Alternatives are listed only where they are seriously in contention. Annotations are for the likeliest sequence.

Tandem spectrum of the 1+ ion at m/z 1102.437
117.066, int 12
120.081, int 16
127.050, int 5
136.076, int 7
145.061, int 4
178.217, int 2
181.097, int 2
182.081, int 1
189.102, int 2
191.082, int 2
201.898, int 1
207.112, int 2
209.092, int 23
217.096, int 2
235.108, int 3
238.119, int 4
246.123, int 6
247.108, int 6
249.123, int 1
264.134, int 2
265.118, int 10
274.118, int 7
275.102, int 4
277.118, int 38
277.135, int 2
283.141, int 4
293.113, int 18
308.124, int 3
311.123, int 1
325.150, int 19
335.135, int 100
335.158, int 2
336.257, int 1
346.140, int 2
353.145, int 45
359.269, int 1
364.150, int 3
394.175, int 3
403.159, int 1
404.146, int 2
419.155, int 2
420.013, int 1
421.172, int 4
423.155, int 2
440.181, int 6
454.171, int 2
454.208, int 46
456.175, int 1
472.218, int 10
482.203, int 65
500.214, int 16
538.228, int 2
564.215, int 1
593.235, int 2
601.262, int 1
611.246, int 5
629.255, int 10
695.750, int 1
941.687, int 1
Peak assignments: 182.081 y1 | 311.123 y2 | 209.092 b2 | 353.145 b4 | 500.214 b5 | 629.255 b6 | 293.113 y2-H2O | 456.175 y3-H2O | 335.135 b4-H2O | 482.203 b5-H2O | 611.246 b6-H2O | 181.097 a2 | 238.119 a3 | 325.150 a4 | 472.218 a5 | 601.262 a6 | 117.066 internal GS-CO | 127.050 internal GS-H2O | 145.061 internal GS | 207.112 internal SF-CO | 217.096 internal SF-H2O | 235.108 internal SF | 249.123 internal FE-CO | 277.118 internal FE | 346.140 internal SFE-H2O | 364.150 internal SFE | 421.172 internal GSFE | 440.181 internal FEY | 120.081 imm(F) | 136.076 imm(Y)
Proposed peptide: [-17.0265]-QPGSFEYEY - secure
Explained intensity: 78%
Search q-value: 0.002
Protein: Non-POU domain-containing octamer-binding protein (NONO, Q15233)
Protein's organism: Homo sapiens
Measured neutral mass: 1101.430 Da
Order not fixed by the main ion series: Q1-P2, G3-S4

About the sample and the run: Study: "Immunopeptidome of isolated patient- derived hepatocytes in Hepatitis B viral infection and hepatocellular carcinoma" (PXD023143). The sample under study is from Homo sapiens. Recorded for this sample: extract: HLA-I bound peptides (immunoprecipitation). Digestion: none; peptides measured without protease treatment. Peptides were fragmented with HCD and the spectra were recorded on Orbitrap Fusion Lumos.